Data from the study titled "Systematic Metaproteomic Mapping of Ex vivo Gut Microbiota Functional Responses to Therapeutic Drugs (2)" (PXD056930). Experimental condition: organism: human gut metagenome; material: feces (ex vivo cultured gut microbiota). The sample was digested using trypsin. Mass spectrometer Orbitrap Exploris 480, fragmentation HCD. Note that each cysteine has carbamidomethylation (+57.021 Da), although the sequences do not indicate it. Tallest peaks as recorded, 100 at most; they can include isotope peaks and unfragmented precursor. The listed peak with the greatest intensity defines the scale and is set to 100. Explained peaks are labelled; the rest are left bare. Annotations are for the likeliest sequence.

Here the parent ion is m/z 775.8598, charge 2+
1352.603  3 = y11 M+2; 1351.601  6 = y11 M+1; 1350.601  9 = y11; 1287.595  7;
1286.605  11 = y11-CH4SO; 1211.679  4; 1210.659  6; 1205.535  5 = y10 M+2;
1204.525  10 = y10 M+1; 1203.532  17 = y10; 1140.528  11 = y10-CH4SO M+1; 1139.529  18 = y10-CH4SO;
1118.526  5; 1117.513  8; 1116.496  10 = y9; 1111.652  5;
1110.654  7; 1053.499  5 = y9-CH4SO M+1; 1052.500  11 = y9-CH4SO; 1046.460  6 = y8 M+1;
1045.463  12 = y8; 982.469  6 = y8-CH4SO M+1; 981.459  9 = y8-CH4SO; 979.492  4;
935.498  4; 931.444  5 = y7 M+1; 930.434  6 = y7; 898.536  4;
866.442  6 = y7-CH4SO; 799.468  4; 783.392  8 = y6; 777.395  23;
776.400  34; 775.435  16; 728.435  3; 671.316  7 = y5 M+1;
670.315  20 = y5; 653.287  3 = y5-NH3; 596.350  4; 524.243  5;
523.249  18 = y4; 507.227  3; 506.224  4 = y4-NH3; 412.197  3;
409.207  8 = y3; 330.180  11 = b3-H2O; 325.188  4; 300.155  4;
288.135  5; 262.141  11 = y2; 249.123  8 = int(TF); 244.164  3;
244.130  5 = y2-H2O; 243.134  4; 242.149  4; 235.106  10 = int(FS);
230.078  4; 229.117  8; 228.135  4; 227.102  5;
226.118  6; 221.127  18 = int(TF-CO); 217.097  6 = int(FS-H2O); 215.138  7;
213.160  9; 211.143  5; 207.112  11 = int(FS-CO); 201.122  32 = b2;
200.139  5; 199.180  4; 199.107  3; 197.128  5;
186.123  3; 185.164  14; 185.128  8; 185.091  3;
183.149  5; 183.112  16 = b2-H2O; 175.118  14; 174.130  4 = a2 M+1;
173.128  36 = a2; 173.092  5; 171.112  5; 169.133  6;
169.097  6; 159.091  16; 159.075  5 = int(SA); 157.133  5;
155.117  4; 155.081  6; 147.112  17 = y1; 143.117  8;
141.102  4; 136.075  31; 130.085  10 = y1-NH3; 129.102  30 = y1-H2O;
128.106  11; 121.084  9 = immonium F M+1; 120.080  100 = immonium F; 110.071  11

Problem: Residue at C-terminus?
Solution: Lysine, K.

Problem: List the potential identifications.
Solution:
  VTFSADM[Oxidation]LFNFDK	very strong

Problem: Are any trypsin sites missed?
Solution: None were missed.